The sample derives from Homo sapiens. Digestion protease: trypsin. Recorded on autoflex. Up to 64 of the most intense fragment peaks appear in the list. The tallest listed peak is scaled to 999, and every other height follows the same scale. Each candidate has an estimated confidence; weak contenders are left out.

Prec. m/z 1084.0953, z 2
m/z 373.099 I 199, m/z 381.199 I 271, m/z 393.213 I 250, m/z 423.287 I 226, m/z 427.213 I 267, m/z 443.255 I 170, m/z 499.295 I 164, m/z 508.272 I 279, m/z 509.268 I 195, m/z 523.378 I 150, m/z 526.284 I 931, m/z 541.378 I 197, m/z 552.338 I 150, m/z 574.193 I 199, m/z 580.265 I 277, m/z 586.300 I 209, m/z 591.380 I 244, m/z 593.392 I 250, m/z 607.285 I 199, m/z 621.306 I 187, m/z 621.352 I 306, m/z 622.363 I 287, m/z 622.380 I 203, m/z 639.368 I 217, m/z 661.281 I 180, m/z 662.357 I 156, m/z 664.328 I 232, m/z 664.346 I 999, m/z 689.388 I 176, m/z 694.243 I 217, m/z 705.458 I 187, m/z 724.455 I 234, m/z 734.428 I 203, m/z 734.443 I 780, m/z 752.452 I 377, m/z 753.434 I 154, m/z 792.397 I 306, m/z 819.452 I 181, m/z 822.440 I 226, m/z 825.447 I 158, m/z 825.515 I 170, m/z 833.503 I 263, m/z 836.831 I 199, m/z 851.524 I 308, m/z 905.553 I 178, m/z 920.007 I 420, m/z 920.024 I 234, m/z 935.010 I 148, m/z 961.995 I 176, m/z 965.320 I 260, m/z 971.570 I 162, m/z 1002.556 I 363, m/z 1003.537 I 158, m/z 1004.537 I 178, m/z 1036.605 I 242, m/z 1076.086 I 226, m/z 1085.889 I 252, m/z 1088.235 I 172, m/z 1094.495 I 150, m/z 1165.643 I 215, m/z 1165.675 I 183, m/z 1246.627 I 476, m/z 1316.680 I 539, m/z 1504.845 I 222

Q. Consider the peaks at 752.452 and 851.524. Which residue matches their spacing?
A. Gap of 99.072 observed, consistent with residue mass 99.068 for valine (V).

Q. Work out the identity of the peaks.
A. 427.213 -> b4 | 508.272 -> b5-18 | 526.284 -> b5 | 621.352 -> b6-18 | 639.368 -> b6 | 664.346 -> y5 | 724.455 -> a7 | 734.443 -> b7-18 | 752.452 -> b7 | 792.397 -> y6 | 833.503 -> b8-18 | 851.524 -> b8 | 1002.556 -> y8 | 1036.605 -> b10 | 1165.643 -> b11 | 1316.680 -> y11

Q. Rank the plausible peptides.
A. ESLPVIIVANEPLQPFLC(+57.02)K
Confidence: 99%